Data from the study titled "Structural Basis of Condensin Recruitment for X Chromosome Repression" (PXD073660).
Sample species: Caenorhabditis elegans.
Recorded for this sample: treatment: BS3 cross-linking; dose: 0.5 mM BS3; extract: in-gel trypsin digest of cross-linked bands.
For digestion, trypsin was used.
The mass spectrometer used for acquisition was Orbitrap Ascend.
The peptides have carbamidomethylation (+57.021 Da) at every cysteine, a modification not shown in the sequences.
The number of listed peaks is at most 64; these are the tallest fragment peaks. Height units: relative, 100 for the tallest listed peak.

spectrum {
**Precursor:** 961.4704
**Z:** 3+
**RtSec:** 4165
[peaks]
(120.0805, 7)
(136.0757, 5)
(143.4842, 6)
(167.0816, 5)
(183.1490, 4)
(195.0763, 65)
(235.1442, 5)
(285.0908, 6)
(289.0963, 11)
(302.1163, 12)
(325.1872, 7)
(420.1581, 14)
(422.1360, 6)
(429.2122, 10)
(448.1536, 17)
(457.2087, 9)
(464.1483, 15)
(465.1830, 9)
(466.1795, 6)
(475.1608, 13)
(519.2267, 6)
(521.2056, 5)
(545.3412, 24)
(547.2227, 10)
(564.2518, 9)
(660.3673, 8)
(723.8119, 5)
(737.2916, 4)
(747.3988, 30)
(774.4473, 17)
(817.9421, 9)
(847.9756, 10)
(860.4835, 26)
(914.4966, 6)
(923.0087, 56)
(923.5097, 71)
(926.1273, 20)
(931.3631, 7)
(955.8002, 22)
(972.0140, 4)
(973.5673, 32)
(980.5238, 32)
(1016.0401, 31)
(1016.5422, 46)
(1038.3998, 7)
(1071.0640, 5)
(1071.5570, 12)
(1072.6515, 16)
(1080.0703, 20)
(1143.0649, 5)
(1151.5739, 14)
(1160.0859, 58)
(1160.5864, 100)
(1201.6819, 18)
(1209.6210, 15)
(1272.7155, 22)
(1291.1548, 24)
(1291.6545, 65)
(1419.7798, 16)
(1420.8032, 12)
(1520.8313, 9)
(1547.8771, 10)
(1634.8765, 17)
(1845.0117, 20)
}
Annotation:
* 545.3412 = y4
* 660.3673 = y5
* 747.3988 = y6
* 860.4835 = y7
* 973.5673 = y8
* 1201.6819 = y10
* 1272.7155 = y11
* 1419.7798 = y12
* 1520.8313 = y13
* 1634.8765 = y14
* 817.9421 = y14 2+
* 1845.0117 = y16
* 923.0087 = y16 2+
* 980.5238 = y17 2+
* 1016.0401 = y18 2+
* 1080.0703 = y19 2+
* 1160.0859 = y20 2+
* 1209.6210 = y21 2+
* 1291.1548 = y22 2+
* 302.1163 = b2
* 465.1830 = b3
* 564.2518 = b4
* 1038.3998 = b8
* 914.4966 = y16-NH3 2+
* 972.0140 = y17-NH3 2+
* 1071.0640 = y19-H2O 2+
* 1071.5570 = y19-NH3 2+
* 1151.5739 = y20-NH3 2+
* 285.0908 = b2-NH3
* 448.1536 = b3-NH3
* 547.2227 = b4-NH3
* 955.8002 = parent-NH3 3+
* 289.0963 = internal-CQ
* 325.1872 = internal-PIN
* 475.1608 = internal-CQAD
* 120.0805 = F immonium
* 136.0757 = Y immonium
* 923.5097 = y16 2+ iso1
* 1016.5422 = y18 2+ iso1
* 1160.5864 = y20 2+ iso1
* 1291.6545 = y22 2+ iso1
ID: (ac)-QMYVCQADPINTFAEVLISDLREK (55%)